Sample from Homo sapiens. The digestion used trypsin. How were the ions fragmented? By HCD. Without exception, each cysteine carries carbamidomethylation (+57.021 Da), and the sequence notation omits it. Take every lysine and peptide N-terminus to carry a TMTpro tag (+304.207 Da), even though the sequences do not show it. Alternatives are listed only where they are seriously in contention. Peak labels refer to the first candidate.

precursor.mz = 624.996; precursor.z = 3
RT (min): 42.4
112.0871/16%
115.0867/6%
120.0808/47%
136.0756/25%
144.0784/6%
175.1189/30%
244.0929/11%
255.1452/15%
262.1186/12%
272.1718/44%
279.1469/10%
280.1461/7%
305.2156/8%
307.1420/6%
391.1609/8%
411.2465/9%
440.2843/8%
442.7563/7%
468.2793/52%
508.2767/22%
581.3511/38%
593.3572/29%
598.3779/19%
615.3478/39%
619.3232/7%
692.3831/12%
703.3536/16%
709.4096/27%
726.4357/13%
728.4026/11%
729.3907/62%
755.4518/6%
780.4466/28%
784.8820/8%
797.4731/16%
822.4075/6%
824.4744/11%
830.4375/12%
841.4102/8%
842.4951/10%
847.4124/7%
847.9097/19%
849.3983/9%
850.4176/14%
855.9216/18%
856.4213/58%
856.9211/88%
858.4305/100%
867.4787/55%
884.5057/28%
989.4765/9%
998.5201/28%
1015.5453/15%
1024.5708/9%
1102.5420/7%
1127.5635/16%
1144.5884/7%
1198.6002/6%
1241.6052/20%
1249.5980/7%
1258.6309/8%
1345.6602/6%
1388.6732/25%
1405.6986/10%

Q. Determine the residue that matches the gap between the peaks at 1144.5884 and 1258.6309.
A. gap=114.0425; residue=asparagine (N); residue mass=114.0429

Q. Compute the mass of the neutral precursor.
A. That works out to 1871.966 Da: (m/z − 1.00728) × 3.

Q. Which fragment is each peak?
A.
175.1189	y1
272.1718	y2
598.3779	y5
726.4357	y6
797.4731	y7
884.5057	y8
442.7563	y8²⁺
1015.5453	y9
508.2767	y9²⁺
1144.5884	y10
1258.6309	y11
1405.6986	y12
703.3536	y12²⁺
468.2793	b1
615.3478	b2
729.3907	b3
858.4305	b4
989.4765	b5
255.1452	y2-NH3
411.2465	y3-NH3
581.3511	y5-NH3
709.4096	y6-NH3
780.4466	y7-NH3
867.4787	y8-NH3
998.5201	y9-NH3
1127.5635	y10-NH3
1241.6052	y11-NH3
1388.6732	y12-NH3
841.4102	b4-NH3
440.2843	a1
830.4375	a4
619.3232	precursor-NH3³⁺
244.0929	internal-NE
262.1186	internal-FN
391.1609	internal-FNE
112.0871	R-NH3 immonium
120.0808	F immonium
136.0756	Y immonium
305.2156	intact tag

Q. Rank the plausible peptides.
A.
1) YFNEMSAQGLRPR (0.99)

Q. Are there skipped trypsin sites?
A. Missed cleavages: none.

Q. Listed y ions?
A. y1, y2, y5, y6, y7, y8, y9, y10, y11 and y12.

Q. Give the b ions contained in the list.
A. b1, b2, b3, b4 and b5.